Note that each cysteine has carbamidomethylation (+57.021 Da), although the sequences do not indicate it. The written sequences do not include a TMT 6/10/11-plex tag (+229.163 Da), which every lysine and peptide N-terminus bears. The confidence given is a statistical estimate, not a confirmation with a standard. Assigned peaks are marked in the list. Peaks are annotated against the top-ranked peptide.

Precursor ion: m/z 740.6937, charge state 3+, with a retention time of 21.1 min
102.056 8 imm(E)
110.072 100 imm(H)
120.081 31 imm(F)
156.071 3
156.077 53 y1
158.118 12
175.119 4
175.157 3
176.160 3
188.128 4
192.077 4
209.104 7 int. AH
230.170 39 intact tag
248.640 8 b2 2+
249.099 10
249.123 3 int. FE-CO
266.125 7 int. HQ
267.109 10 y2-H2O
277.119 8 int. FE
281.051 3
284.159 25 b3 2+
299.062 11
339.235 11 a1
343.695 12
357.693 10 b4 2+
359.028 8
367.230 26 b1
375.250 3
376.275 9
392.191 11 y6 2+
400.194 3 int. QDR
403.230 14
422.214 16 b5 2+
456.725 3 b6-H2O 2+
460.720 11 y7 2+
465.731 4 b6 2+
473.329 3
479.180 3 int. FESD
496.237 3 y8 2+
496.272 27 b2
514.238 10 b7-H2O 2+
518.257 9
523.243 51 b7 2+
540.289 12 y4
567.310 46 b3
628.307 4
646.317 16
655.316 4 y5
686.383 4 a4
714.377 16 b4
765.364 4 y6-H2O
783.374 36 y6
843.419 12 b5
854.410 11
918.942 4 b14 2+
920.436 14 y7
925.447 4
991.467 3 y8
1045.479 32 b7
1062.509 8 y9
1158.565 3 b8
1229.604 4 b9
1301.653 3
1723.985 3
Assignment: HEAFESDLAAHQDRVEH 0.99
Modified residues: only the fixed ones; Chemical formula: C92[13C]4H143N28[15N]O32; Matched intensity: 82%; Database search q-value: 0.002; Source protein: Alpha-actinin-3 (Actn3, O88990); Residues: 450-466; Species: Mus musculus; Cleavage: one end was not made by the enzyme; Order not shown by the fragments: V15-E16

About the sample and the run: The sample was sourced from Mus musculus. Recorded for this sample: strain: C57BL/6 background; material: tibialis anterior muscle; health: mixed: healthy and Duchenne muscular dystrophy models; time: 16 weeks of age; multiplexed genotypes: wild type, mdx, mdx52 (3 mice each); fraction: IEF fraction 70. Enzyme: trypsin. Instrument: Q Exactive; fragmentation: HCD.